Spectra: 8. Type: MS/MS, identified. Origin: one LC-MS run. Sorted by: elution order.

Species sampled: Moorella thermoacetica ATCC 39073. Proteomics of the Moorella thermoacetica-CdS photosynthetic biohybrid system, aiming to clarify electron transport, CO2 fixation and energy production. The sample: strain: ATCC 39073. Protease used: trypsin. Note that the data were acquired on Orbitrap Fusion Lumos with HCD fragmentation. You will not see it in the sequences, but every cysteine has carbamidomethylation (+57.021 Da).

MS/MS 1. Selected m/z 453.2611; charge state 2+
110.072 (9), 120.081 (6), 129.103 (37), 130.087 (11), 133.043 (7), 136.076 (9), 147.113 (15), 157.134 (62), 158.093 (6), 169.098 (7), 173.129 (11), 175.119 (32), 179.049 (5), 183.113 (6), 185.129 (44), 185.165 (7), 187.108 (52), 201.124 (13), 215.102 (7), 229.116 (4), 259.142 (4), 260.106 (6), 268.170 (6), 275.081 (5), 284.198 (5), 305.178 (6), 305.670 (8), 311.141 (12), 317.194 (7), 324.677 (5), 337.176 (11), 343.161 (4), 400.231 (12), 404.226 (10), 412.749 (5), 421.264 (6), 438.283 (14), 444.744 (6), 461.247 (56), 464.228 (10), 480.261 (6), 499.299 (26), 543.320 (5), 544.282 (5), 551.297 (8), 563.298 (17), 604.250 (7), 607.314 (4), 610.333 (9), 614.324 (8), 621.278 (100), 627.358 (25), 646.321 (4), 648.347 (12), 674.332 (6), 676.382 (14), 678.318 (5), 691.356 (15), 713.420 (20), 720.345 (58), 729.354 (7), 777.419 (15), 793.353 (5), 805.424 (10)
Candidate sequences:
  KGLAEM(ox)LK	0.90
Backbone bonds with an ion: 4 of 7
Order not shown by the fragments: G2-L3, A4-M6
Fragment ions: y1 = 147.11; y5 = 607.31; y7 = 777.42; b6 = 646.32; y1-H2O = 129.10; y1-NH3 = 130.09; y7-CH4SO = 713.42; b2-NH3 = 169.10; prec-CH4SO++ = 421.26; prec-NH3++ = 444.74
Another precursor seems to contribute: ALVCGGATR (2+, m/z 452.74): y1 = 175.12; b2 = 185.13; b3 = 284.20; y4 = 404.23; y5 = 461.25; y6 = 621.28; y7 = 720.35

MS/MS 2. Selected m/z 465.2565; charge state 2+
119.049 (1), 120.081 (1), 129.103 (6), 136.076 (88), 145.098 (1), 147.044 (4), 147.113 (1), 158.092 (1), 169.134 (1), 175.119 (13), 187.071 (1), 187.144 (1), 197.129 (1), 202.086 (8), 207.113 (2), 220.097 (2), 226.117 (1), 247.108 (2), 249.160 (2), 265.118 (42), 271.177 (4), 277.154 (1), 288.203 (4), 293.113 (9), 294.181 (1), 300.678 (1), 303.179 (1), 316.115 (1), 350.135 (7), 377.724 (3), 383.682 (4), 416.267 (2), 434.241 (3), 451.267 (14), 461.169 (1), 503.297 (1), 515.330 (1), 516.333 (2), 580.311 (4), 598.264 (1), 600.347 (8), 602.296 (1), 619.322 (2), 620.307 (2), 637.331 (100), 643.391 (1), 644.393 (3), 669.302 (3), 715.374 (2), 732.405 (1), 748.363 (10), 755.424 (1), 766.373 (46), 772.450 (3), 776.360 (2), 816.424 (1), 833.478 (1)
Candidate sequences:
  LTDPSAIGR	0.85
Backbone bonds with an ion: 6 of 8
Order not shown by the fragments: A6-G8
Fragment ions: y1 = 175.12; y4 = 416.27; y5 = 503.30; y6 = 600.35; y6++ = 300.68; y7 = 715.37; y8 = 816.42; y1-NH3 = 158.09; b2-H2O = 197.13; a2 = 187.14
Another precursor seems to contribute: YEGEYIR (2+, m/z 465.22): y2 = 288.20; b2 = 293.11; b3 = 350.14; y3 = 451.27; y4 = 580.31; y5 = 637.33; y6 = 766.37

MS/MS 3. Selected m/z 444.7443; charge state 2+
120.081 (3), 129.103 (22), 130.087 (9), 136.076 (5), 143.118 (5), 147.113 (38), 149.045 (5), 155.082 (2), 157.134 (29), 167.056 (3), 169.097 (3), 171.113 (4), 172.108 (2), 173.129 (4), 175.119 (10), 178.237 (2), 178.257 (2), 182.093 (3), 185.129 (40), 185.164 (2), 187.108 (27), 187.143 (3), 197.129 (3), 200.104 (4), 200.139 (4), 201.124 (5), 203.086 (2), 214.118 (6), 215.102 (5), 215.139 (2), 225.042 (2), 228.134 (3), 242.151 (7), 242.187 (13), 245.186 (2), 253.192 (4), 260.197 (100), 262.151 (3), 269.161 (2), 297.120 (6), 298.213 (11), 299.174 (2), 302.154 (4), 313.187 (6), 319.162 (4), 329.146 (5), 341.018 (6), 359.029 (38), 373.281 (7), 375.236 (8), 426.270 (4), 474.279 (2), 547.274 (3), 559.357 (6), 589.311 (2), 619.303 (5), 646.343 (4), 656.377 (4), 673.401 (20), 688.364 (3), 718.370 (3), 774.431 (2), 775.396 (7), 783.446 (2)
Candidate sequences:
  LGVEDISR	0.90
Backbone bonds with an ion: 6 of 7
Order not shown by the fragments: E4-D5
Fragment ions: y1 = 175.12; y2 = 262.15; y3 = 375.24; y5 = 619.30; y6 = 718.37; y7 = 775.40; b2 = 171.11; a2 = 143.12; a3 = 242.19

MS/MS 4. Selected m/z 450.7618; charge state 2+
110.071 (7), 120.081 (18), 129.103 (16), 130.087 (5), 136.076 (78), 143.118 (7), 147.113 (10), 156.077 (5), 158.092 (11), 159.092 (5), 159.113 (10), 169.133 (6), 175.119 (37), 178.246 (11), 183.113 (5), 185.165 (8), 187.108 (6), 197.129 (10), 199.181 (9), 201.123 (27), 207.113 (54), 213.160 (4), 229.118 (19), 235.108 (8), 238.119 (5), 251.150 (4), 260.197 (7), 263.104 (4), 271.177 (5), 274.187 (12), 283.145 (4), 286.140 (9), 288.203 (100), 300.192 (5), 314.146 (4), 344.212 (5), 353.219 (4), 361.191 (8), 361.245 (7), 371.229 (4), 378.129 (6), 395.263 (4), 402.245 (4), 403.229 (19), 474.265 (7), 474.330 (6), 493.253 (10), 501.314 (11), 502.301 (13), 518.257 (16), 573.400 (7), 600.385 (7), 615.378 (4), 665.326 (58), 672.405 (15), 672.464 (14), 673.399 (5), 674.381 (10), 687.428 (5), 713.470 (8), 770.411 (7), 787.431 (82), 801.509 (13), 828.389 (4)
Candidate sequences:
  IDGIVDLR	0.99
Backbone bonds with an ion: 7 of 7
Order not shown by the fragments: none
Fragment ions: y1 = 175.12; y2 = 288.20; y3 = 403.23; y4 = 502.30; y5 = 615.38; y6 = 672.41; y7 = 787.43; b2 = 229.12; b3 = 286.14; y1-NH3 = 158.09; y2-NH3 = 271.18; y7-NH3 = 770.41; a2 = 201.12
Another precursor seems to contribute: VEVVLTIK (2+, m/z 450.79): y1 = 147.11; y2 = 260.20; y3 = 361.25; y4 = 474.33; y5 = 573.40; y6 = 672.46; y7 = 801.51

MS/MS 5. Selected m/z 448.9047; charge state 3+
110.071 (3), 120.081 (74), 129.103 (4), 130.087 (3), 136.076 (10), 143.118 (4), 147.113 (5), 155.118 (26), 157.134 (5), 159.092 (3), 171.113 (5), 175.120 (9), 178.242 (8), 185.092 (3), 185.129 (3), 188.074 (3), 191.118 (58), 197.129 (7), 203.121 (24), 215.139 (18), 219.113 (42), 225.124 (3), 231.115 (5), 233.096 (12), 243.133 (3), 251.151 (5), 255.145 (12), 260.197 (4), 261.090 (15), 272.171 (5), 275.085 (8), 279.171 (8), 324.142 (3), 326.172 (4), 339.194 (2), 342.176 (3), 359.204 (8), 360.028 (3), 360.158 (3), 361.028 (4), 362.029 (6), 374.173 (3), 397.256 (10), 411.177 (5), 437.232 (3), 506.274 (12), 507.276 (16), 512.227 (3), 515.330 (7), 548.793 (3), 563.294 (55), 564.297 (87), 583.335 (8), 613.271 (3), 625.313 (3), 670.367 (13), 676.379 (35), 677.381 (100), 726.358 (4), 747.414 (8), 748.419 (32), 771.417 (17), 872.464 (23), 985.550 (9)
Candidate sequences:
  VMELTTSWHLK	0.90
Backbone bonds with an ion: 9 of 10
Order not shown by the fragments: V1-M2
Fragment ions: y1 = 147.11; y2 = 260.20; y3 = 397.26; y4 = 583.34; y5 = 670.37; y6 = 771.42; y7 = 872.46; y8 = 985.55; b2 = 231.12; b3 = 360.16; y1-H2O = 129.10; y1-NH3 = 130.09; y9-H2O++ = 548.79; a2 = 203.12; immonium H = 110.07; immonium W = 159.09
Another precursor seems to contribute: FALGFSPR (2+, m/z 447.75): y1 = 175.12; b2 = 219.11; y2 = 272.17; y3 = 359.20; y4 = 506.27; y5 = 563.29; y6 = 676.38; y7 = 747.41

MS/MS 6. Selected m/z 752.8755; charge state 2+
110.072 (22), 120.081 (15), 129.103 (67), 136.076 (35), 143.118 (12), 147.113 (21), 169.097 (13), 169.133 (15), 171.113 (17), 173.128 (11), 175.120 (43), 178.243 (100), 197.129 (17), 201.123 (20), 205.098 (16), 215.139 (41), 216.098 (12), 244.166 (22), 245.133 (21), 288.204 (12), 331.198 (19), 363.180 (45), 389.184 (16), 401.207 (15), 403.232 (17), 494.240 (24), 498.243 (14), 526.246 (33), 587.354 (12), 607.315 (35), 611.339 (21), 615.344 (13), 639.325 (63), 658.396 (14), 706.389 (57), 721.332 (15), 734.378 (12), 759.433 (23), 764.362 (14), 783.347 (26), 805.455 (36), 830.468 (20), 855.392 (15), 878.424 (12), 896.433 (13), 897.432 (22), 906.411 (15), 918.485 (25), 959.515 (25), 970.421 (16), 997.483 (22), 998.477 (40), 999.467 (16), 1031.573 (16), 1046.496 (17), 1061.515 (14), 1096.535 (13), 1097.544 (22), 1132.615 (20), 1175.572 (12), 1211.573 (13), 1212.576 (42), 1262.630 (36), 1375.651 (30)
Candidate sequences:
  EISSEEATAAIIDR	0.99
Backbone bonds with an ion: 9 of 13
Order not shown by the fragments: E1-I2, S4-E5, A10-I11, I12-D13
Fragment ions: y1 = 175.12; y3 = 403.23; y5 = 587.35; y6 = 658.40; y7 = 759.43; y8 = 830.47; y9 = 959.52; y11 = 1175.57; y12 = 1262.63; a2 = 215.14
Another precursor seems to contribute: HGGEILVVPASQVDYM(ox)DVSPK (3+, m/z 753.04): y1 = 147.11; y2 = 244.17; y3 = 331.20; b5 = 494.24; b7 = 706.39; b8 = 805.46; y7 = 855.39; y8 = 970.42

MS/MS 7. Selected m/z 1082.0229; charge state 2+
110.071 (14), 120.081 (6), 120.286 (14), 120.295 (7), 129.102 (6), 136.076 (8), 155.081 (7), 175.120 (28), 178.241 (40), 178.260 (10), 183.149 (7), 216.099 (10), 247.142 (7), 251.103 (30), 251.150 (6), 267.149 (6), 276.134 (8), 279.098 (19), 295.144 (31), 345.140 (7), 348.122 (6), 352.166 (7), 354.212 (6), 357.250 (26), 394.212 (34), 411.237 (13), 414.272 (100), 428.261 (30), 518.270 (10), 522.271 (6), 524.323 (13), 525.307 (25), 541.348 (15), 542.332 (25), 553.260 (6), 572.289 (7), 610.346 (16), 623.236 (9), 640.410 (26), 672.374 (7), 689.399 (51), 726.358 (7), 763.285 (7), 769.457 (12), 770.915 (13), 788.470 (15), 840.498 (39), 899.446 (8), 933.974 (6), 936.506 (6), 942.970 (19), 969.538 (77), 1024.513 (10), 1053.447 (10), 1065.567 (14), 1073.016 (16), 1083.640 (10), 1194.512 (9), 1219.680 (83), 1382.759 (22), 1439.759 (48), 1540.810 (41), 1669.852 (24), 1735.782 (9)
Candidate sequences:
  DYSQETGYHIEAEVLGPVR	0.99
Backbone bonds with an ion: 15 of 18
Order not shown by the fragments: H9-I10, G16-V18
Fragment ions: y1 = 175.12; y4 = 428.26; y5 = 541.35; y6 = 640.41; y7 = 769.46; y8 = 840.50; y9 = 969.54; y11 = 1219.68; y11++ = 610.35; y12 = 1382.76; y13 = 1439.76; y14 = 1540.81; y14++ = 770.92; y15 = 1669.85; y16++ = 899.45; y17++ = 942.97; y18++ = 1024.51; b2 = 279.10; b5 = 623.24; b10 = 1194.51; b15 = 1735.78; y3-NH3 = 354.21; y4-NH3 = 411.24; y5-NH3 = 524.32; y17-H2O++ = 933.97; b3-H2O = 348.12; b7-H2O = 763.29; a2 = 251.10; prec-H2O++ = 1073.02; internal GP = 155.08; internal SQ = 216.10; internal HI = 251.15; internal SQE = 345.14; immonium H = 110.07; immonium Y = 136.08

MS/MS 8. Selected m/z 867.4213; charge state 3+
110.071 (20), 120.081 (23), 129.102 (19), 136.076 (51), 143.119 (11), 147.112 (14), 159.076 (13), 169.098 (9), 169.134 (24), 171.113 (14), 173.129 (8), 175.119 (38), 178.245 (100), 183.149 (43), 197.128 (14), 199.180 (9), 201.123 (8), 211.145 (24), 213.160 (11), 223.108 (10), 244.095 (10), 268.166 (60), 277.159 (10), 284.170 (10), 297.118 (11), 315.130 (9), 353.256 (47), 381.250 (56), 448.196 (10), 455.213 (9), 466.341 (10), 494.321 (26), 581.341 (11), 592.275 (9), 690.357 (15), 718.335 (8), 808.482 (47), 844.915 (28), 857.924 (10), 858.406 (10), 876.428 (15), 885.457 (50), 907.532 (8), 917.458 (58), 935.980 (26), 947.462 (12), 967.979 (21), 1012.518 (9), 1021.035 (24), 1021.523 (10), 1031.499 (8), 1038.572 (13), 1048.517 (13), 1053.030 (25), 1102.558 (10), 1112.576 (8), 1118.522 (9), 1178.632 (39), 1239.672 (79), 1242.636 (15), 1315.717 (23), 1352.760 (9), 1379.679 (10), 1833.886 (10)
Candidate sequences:
  ASSSYGLTPELDHGM(ox)MVPLYFLR	0.85
Backbone bonds with an ion: 10 of 22
Order not shown by the fragments: A1-S2, S3-Y5, G6-L7, P9-D12, G14-M15, P18-L22
Fragment ions: y1 = 175.12; y6 = 808.48; y7 = 907.53; y8 = 1038.57; y10 = 1242.64; y11 = 1379.68; y11++ = 690.36; y15 = 1833.89; y15++ = 917.46; y16++ = 967.98; y18++ = 1053.03; b2 = 159.08; y10-CH4SO = 1178.63; y15-CH4SO++ = 885.46; y16-CH4SO++ = 935.98; y18-CH4SO++ = 1021.04; b4-H2O = 315.13; internal PELD = 455.21; internal PELDH = 592.28; immonium H = 110.07; immonium F = 120.08; immonium Y = 136.08